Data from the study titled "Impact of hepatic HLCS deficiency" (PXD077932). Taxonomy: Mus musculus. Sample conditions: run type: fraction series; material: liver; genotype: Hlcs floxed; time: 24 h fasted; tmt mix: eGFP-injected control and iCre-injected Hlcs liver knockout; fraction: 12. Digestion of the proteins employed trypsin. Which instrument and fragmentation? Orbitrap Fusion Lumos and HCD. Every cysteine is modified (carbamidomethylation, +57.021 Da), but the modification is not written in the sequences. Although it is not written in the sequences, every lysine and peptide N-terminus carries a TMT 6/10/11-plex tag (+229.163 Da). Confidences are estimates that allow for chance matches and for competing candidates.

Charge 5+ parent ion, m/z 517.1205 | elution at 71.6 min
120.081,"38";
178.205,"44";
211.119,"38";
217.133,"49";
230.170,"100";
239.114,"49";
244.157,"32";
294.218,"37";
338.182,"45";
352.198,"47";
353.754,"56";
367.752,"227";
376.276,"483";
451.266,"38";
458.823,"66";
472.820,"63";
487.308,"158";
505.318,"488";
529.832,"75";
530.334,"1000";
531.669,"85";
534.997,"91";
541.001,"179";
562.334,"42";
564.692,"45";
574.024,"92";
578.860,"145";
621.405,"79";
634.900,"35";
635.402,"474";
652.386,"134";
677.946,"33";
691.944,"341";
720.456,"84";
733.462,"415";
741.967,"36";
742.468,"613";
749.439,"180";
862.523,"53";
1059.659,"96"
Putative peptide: KFPLDPLITHVLPFEK, probability 99%
Modifications: only the fixed ones | Calculated mass: 2580.5652 Da | Mass error: +0.4 ppm | Matched intensity: 88% | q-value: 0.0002 | Protein: Alcohol dehydrogenase 1 (Adh1, P00329) | Location: 340-355 | Observed mass: 2580.566 Da | Order not fixed by the main ion series: P3-L4
Fragment annotation:
120.081	imm. F
211.119	int. TH-CO
230.170	intact tag
239.114	int. TH
244.157	y2-H2O²⁺
294.218	b1²⁺
338.182	int. THV
352.198	int. ITH
367.752	b2²⁺
376.276	y1
451.266	int. ITHV
472.820	b4²⁺
487.308	y2-H2O
505.318	y2
530.334	b5²⁺
541.001	b10³⁺
562.334	int. PLITH
574.024	b11³⁺
578.860	b6²⁺
635.402	b7²⁺
652.386	y3
691.944	b8²⁺
733.462	b9-H2O²⁺
742.468	b9²⁺
749.439	y4
862.523	y5
1059.659	b5